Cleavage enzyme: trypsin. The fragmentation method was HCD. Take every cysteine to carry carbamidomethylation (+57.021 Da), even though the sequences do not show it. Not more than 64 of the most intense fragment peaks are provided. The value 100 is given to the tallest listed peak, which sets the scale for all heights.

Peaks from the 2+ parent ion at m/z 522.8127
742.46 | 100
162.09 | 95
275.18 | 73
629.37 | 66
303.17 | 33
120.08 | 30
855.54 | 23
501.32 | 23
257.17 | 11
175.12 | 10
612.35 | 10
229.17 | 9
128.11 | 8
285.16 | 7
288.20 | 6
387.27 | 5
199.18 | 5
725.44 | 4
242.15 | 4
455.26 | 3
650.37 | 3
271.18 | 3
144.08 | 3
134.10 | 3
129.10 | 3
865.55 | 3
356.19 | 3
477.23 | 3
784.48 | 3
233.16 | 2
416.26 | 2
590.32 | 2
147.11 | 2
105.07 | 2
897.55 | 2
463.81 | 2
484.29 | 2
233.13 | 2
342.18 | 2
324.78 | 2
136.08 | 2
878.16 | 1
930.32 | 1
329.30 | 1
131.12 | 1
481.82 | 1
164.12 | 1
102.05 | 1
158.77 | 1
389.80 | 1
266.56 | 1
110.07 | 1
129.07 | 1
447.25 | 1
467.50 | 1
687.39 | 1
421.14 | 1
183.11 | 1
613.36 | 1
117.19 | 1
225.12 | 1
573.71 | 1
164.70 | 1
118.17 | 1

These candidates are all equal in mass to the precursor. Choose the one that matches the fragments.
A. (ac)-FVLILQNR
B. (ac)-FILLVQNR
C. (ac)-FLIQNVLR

C, namely (ac)-FLIQNVLR.

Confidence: very strong, 99%
Matched peaks:
ion	m/z
imm. F	120.08
a(1)+	162.09
y(1)+	175.12
internal IQ	242.15
y(2)-NH3+	271.18
a(2)+	275.18
b(2)-H2O+	285.16
y(2)+	288.20
b(2)+	303.17
internal QNV	342.18
internal IQN	356.19
y(3)+	387.27
b(3)+	416.26
internal IQNV	455.26
y(4)-NH3+	484.29
y(4)+	501.32
y(5)-NH3+	612.35
y(5)+	629.37
y(6)-NH3+	725.44
y(6)+	742.46
y(7)+	855.54